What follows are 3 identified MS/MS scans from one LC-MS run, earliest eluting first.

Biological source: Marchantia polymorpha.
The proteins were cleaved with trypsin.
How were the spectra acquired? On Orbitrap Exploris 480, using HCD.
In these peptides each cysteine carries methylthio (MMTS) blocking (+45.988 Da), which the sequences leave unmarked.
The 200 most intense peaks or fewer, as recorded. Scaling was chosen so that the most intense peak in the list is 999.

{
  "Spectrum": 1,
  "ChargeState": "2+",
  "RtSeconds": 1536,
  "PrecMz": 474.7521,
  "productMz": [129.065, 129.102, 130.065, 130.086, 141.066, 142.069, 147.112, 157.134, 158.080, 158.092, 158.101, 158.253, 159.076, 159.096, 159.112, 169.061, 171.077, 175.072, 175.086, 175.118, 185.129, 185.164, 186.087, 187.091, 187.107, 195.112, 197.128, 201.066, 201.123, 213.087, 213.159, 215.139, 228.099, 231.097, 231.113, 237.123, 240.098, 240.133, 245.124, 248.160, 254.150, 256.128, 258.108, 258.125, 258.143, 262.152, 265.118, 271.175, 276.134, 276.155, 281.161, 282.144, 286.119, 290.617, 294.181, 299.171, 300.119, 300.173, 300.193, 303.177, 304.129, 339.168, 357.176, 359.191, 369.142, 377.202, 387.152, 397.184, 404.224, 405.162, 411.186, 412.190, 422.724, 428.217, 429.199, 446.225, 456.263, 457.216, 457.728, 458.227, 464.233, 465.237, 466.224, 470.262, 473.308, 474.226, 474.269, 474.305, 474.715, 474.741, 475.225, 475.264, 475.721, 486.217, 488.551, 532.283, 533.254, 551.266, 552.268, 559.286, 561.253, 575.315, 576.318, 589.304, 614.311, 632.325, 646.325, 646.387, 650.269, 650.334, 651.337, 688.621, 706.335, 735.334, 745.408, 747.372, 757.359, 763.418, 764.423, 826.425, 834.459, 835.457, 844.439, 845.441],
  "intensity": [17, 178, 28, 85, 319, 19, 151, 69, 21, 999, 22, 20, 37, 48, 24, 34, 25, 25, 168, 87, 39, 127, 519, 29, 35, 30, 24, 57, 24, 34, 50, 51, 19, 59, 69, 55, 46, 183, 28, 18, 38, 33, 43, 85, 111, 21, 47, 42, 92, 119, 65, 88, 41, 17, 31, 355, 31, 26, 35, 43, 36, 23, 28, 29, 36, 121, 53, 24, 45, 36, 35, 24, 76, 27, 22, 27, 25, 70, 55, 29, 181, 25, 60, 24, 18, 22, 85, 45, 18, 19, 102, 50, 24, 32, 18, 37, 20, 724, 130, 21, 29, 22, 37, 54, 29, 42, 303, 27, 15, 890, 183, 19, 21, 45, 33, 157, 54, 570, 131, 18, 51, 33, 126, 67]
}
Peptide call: NALVSSTEK
Assignment confidence: secure, 99%
Elemental formula: C39H69N11O16
Mass error: -2.9 ppm
Cleavages seen: 8 of 8
Measured neutral mass: 947.490 Da
Annotation: {"158.092": "a2", "650.334": "y6", "551.266": "y5", "763.418": "y7", "186.087": "b2", "299.171": "b3", "651.337": "y6 isotope", "464.233": "y4", "129.102": "y1-H2O", "147.112": "y1", "764.423": "y7 isotope", "552.268": "y5 isotope", "185.164": "int. LV-CO", "377.202": "y3", "276.155": "y2", "258.143": "y2-H2O", "276.134": "y5++", "282.144": "b3-NH3", "130.086": "y1-NH3", "157.134": "int. AL-CO", "281.161": "b3-H2O", "231.097": "int. TE", "834.459": "y8", "213.159": "int. LV", "271.175": "a3", "632.325": "y6-H2O", "185.129": "int. AL", "405.162": "int. SSTE", "187.107": "int. VS", "300.193": "int. LVS", "213.087": "int. TE-H2O", "169.061": "b2-NH3", "835.457": "y8 isotope", "745.408": "y7-H2O", "187.091": "b2 isotope", "359.191": "y3-H2O", "446.225": "y4-H2O", "300.173": "b3 isotope", "175.072": "int. SS", "465.237": "y4 isotope", "159.112": "int. VS-CO", "533.254": "y5-H2O"}

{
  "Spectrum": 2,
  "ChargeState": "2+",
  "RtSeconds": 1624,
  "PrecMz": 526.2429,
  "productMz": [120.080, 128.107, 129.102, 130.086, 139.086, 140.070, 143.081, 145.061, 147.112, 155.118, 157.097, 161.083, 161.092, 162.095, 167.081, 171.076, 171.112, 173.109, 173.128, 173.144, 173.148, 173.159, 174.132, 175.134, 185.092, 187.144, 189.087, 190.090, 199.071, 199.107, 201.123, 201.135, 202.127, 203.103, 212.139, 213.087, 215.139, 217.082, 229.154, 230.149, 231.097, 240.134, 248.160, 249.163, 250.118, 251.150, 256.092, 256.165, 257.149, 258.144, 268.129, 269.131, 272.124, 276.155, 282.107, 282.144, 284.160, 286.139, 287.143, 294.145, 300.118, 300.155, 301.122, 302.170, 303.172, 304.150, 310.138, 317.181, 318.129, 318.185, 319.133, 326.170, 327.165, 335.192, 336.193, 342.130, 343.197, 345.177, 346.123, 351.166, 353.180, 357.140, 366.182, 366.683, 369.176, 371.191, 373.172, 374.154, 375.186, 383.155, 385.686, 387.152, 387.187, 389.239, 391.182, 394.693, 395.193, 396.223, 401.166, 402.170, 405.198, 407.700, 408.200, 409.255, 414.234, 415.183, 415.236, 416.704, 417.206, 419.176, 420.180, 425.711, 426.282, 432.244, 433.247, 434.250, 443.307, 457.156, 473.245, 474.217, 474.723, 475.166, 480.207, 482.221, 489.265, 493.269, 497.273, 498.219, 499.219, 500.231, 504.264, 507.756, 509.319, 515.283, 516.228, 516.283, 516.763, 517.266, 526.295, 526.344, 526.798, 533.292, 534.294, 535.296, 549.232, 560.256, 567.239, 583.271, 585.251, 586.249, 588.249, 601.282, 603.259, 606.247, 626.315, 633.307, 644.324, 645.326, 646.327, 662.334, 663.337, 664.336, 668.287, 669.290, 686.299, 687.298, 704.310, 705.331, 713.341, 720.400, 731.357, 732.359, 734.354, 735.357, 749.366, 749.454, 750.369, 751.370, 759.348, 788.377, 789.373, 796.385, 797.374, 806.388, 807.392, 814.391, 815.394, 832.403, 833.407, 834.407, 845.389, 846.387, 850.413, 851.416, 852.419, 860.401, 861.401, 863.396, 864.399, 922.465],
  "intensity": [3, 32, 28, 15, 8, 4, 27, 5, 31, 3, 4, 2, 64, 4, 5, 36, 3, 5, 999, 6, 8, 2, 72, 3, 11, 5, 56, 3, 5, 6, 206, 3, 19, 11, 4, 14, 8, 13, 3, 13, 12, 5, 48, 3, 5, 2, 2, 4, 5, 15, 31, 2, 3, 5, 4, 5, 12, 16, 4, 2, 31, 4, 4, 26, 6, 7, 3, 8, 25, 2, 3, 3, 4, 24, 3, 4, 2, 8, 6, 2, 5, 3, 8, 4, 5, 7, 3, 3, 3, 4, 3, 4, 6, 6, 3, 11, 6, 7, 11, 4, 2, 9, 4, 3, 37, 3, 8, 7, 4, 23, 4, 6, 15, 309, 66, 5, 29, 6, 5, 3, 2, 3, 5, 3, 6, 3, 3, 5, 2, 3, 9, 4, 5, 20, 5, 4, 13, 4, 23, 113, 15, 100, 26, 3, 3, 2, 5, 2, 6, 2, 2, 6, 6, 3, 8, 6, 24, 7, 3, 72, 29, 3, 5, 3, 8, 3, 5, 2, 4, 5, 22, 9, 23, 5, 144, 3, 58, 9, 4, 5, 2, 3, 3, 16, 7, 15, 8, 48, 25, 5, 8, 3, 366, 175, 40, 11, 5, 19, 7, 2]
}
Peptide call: STETEDLEK
Assignment confidence: probable, 90%
Elemental formula: C42H70N10O21
Mass error: -0.4 ppm
Cleavages seen: 7 of 8
Measured neutral mass: 1050.471 Da
Annotation: {"161.092": "a2", "189.087": "b2", "171.076": "b2-H2O", "147.112": "y1", "300.118": "b3-H2O", "129.102": "y1-H2O", "318.129": "b3", "734.354": "y6", "419.176": "b4", "863.396": "y7", "130.086": "y1-NH3", "258.144": "y2-H2O", "401.166": "b4-H2O", "504.264": "y4", "845.389": "y7-H2O", "864.399": "y7 isotope", "389.239": "y3", "633.307": "y5", "276.155": "y2", "735.357": "y6 isotope", "420.180": "b4 isotope", "162.095": "a2 isotope", "402.170": "b4-H2O isotope", "301.122": "b3-H2O isotope", "846.387": "y7-H2O isotope", "319.133": "b3 isotope", "474.217": "y8-NH3++", "190.090": "b2 isotope", "391.182": "a4", "474.723": "y8-NH3++ isotope"}

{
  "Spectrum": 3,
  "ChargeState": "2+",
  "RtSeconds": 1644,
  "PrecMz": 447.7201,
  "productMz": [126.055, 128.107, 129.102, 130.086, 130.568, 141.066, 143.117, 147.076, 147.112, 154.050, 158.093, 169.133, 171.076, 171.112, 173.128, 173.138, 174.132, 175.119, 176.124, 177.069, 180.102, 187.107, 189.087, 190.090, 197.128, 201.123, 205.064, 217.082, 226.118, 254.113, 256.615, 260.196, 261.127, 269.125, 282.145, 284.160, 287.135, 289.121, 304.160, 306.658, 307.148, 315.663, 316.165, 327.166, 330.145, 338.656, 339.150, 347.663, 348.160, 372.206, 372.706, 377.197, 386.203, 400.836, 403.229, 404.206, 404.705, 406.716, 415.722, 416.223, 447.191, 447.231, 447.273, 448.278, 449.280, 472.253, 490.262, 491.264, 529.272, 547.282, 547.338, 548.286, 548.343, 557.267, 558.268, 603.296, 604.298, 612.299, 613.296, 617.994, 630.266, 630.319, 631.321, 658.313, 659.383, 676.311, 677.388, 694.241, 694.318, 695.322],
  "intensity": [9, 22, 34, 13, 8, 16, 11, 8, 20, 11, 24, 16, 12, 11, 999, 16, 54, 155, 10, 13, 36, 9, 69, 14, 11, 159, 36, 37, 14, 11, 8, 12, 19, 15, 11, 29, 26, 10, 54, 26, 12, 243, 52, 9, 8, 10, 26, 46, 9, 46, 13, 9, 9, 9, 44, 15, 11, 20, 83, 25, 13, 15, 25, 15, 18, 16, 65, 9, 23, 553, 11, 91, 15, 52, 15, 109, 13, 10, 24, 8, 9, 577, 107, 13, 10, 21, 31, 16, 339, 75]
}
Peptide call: SLM[+15.9949]GSVER
Assignment confidence: secure, 99%
Elemental formula: C35H63N11O14S
Mass error: -2.3 ppm
Cleavages seen: 7 of 7
Species: Marchantia polymorpha
Measured neutral mass: 893.426 Da
Annotation: {"173.128": "a2", "630.319": "y6-CH4SO", "547.282": "y5", "694.318": "y6", "315.663": "y6-CH4SO++", "201.123": "b2", "175.119": "y1", "631.321": "y6-CH4SO isotope", "548.286": "y5 isotope", "415.722": "parent-CH4SO++", "695.322": "y6 isotope", "490.262": "y4", "174.132": "a2 isotope", "304.160": "y2", "316.165": "y6-CH4SO++ isotope", "372.206": "y7-CH4SO++", "347.663": "y6++", "403.229": "y3", "205.064": "int. M[+15.9949]G", "284.160": "b3-CH4SO", "339.150": "y6-NH3++", "287.135": "y2-NH3", "416.223": "parent-CH4SO++ isotope", "158.093": "y1-NH3", "529.272": "y5-H2O", "676.311": "y6-H2O", "261.127": "int. LM[+15.9949]", "472.253": "y4-H2O", "404.206": "y7++", "372.706": "y7-CH4SO++ isotope", "177.069": "int. M[+15.9949]G-CO", "404.705": "y7++ isotope", "338.656": "y6-H2O++", "176.124": "y1 isotope", "348.160": "b3", "491.264": "y4 isotope", "187.107": "int. SV", "386.203": "y3-NH3", "330.145": "b3-H2O"}